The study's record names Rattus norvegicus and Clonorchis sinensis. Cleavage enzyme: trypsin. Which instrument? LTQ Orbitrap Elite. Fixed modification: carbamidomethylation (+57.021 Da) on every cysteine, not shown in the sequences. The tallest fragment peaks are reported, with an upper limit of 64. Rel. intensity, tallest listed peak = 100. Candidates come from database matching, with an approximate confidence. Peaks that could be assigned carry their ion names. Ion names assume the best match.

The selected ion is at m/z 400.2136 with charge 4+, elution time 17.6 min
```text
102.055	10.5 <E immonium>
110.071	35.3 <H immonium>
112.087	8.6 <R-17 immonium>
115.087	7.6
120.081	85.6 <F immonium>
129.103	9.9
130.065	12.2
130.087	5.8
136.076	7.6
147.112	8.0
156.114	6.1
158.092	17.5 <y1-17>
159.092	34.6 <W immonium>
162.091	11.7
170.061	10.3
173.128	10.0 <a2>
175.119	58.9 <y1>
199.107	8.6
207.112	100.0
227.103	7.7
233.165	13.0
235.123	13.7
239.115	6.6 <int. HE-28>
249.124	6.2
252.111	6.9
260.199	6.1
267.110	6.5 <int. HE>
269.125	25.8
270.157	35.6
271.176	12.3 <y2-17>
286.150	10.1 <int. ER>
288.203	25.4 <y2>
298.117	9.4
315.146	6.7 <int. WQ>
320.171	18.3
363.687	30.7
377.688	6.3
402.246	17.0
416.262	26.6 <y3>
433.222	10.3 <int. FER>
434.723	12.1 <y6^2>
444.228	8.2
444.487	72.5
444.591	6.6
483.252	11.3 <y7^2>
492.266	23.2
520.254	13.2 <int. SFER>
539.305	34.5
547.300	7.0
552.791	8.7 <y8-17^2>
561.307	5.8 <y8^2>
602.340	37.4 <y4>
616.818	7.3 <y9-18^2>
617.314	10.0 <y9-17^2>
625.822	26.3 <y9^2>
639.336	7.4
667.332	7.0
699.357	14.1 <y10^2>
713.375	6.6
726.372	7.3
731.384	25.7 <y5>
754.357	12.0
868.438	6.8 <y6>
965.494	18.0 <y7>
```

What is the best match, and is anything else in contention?
LSFERPHEWQLR - confident

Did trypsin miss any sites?
None were missed.

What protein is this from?
Myoferlin (CSKR_201251, A0A8T1MNR8, Clonorchis sinensis), residues 1118 to 1129 (shared; other genes: 1).

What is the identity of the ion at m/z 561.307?
The annotation at m/z 561.307 is y8^2, which stands for the last 8 residues (RPHEWQLR), charge 2+.

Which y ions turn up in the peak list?
y1, y2, y3, y4, y5, y6, y7, y8, y9 and y10.